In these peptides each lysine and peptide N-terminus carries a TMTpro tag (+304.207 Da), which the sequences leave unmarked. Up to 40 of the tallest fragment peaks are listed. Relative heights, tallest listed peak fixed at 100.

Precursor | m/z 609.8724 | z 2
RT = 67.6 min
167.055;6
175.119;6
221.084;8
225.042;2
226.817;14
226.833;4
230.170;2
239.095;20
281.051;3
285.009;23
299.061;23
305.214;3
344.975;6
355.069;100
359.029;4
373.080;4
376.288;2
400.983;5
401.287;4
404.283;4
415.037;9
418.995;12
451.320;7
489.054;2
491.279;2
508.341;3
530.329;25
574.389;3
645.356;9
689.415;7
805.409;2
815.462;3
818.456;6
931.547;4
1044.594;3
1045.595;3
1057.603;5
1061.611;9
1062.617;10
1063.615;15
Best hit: VGIN(deam)ELLR
How sure: 99%
Alternative assignments: nothing close
Modified residues: deamidation on N4
Molecular formula: C48[13C]7H96N12[15N]2O16
Share of listed intensity explained: 20%
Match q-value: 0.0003
Residues the ladder does not order: G2-I3
Explained peaks: 175.119 = y_1; 305.214 = intact tag; 376.288 = a_1; 401.287 = y_3; 404.283 = b_1; 530.329 = y_4; 574.389 = b_3; 645.356 = y_5; 689.415 = b_4; 815.462 = y_7; 818.456 = b_5; 931.547 = b_6

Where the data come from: The proteins were cleaved with trypsin. The instrument in this experiment was Orbitrap Fusion Lumos.